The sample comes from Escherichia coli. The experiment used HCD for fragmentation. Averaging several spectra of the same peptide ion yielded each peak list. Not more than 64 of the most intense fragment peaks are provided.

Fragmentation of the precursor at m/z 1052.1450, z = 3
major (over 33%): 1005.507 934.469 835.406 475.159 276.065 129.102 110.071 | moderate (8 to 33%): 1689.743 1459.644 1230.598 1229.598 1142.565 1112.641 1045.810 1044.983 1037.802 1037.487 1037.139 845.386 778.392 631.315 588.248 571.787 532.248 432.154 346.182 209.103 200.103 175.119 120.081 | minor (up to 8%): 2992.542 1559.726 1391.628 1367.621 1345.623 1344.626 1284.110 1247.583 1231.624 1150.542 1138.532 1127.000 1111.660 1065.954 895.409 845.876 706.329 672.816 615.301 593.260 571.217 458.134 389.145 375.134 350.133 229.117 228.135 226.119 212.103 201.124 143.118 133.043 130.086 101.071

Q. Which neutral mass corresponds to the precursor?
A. 3153.413 Da, where the mass equals 3 times (m/z − 1.00728).

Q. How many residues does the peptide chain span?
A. Residue count: 29.

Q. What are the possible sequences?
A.
* GVC(+57.02)DLADKY(+28.99)DSLVMVDDSHAVGFVGENGR | 0.99

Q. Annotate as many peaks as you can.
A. 835.406 (y8) | 934.469 (y9) | 1005.507 (y10) | 110.071 (Imm-H) | 276.065 (int C(+57.02)D) | 129.102 (a2) | 532.248 (y5) | 120.081 (Imm-F) | 778.392 (y7) | 175.119 (y1) | 631.315 (y6) | 1459.644 (y14) | 1142.565 (y11) | 346.182 (y3) | 1229.598 (y12) | 571.787 (y11++) | 432.154 (b4) | 1689.743 (y16) | 845.386 (y16++) | 209.103 (int HA) | 615.301 (y12++) | 133.043 (Imm-C(cam)) | 229.117 (int DL) | 1345.623 (y13 M+1) | 228.135 (int AVG) | 672.816 (y13++) | 201.124 (int SL) | 375.134 (int VC(+57.02)D) | 389.145 (int C(+57.02)DL) | 845.876 (y16++ M+1) | 1344.626 (y13)

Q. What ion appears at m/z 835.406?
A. m/z 835.406 is due to y8, that is, the last 8 residues (GFVGENGR), charge 1+.

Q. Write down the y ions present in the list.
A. y1, y3, y5, y6, y7, y8, y9, y10, y11, y12, y13, y14 and y16.